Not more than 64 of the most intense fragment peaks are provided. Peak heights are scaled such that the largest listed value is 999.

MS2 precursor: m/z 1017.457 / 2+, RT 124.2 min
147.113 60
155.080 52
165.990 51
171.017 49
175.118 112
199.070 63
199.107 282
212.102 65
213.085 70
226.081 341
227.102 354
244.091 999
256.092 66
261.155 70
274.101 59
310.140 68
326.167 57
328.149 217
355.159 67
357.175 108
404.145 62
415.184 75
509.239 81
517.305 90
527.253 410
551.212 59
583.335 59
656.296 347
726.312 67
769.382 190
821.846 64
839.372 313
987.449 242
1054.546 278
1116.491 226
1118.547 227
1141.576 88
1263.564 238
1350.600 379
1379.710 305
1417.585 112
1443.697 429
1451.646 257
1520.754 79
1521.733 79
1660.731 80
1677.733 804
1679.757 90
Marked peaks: 147.113 -> y1; 199.107 -> int. PE-CO; 226.081 -> b2-H2O; 227.102 -> int. PE; 244.091 -> b2; 261.155 -> y2; 310.140 -> int. PET-H2O; 328.149 -> int. PET; 357.175 -> b3; 509.239 -> y4-H2O; 527.253 -> y4; 656.296 -> y5; 769.382 -> y6; 839.372 -> y14 2+; 987.449 -> y8; 1116.491 -> y9; 1263.564 -> y10; 1350.600 -> y11; 1451.646 -> y12; 1677.733 -> y14
Candidate: ENLPETSFESMIEHENK [0.99]
Formula: C86H132N22O33S
Bonds covered: 12 of 16
Neutral mass: 2032.899 Da
Order not shown by the fragments: E1-N2, P4-E5, S10-M11, H14-E15

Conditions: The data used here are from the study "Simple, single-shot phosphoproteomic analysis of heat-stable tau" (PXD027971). Species in the dataset: Macaca mulatta and Rattus norvegicus. The study develops an antibody-free, single-shot LC-MS/MS method to profile phosphorylation across the whole heat-stable tau protein, first in young versus aged rat frontal cortex and then in rhesus macaque prefrontal cortex. Macaques of different ages, young (<18 years) and aged (>18 years), including an aged animal with known low tau phosphorylation, were analysed. Each sample was run as total lysate and after TiO2 phosphopeptide enrichment, using either DTT or TCEP reduction. Recorded for this sample: material: dorsolateral prefrontal cortex; time: 15.5 years of age; age group: young; extract: heat-stable fraction, total lysate (unenriched). Cleaved with trypsin. MS instrument: Q Exactive.